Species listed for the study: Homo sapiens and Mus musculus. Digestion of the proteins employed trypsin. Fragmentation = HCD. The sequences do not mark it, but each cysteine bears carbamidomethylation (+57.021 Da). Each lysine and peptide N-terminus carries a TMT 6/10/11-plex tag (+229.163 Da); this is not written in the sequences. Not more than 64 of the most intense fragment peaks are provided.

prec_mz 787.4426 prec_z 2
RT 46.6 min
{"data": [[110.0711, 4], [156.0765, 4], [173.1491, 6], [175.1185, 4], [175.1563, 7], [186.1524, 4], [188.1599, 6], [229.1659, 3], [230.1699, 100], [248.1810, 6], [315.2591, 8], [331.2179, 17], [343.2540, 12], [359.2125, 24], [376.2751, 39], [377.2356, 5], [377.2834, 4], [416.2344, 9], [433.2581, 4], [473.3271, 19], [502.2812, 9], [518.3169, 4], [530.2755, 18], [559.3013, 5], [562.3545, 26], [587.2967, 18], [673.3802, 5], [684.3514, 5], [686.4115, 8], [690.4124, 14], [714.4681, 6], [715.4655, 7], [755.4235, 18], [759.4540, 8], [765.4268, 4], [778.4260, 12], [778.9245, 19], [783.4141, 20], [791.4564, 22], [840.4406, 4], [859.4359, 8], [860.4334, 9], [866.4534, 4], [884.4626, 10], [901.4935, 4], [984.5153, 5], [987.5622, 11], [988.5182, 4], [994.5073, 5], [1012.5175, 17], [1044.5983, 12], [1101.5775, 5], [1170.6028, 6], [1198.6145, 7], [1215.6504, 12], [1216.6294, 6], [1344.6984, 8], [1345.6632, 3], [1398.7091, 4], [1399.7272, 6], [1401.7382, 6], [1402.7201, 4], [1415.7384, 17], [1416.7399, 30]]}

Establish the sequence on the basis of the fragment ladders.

Charge 2+ and m/z 787.4426 put the neutral mass of the precursor at 1572.871 Da.

The y series is read from the C-terminus and starts from water plus a proton (19.018):
y1 376.2751: +357.2573 = K(+229.16)
y2 562.3545: +186.0794 = W
y3 690.4124: +128.0579 = Q
y4 791.4564: +101.0440 = T
y(n) 1044.5983: +253.1419 = a gap that fits P + R (order open)
y(n) 1215.6504: +171.0521 = a gap that fits G + N (order open)
Final y -> MH+: 358.23 = E with the terminal +229.16

The b ladder begins at 1.007 (a proton) and is read from the N-terminus:
b1 359.2125: +358.2052 = E with the terminal +229.16
b2 416.2344: +57.0219 = G
b3 530.2755: +114.0411 = N
b4 587.2967: +57.0212 = G
b5 684.3514: +97.0547 = P
b6 783.4141: +99.0627 = V
b7 884.4626: +101.0485 = T
b8 1012.5175: +128.0549 = Q
b9 1198.6145: +186.0970 = W
End of the b ladder to MH+ - H2O: 357.25 = K(+229.16)

The matching peptide is EGNGPVTQWK; 1572.867 Da is its calculated mass.

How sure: 0.99
Fragment assignments:
- 376.28: y1
- 562.35: y2
- 690.41: y3
- 791.46: y4
- 1044.60: y7
- 1215.65: y9
- 359.21: b1
- 416.23: b2
- 530.28: b3
- 587.30: b4
- 684.35: b5
- 783.41: b6
- 884.46: b7
- 1012.52: b8
- 1198.61: b9
- 673.38: y3-NH3
- 866.45: b7-H2O
- 994.51: b8-H2O
- 331.22: a1
- 502.28: a3
- 559.30: a4
- 755.42: a6
- 1170.60: a9
- 778.43: p-H2O 2+
- 778.92: p-NH3 2+
- 230.17: whole tag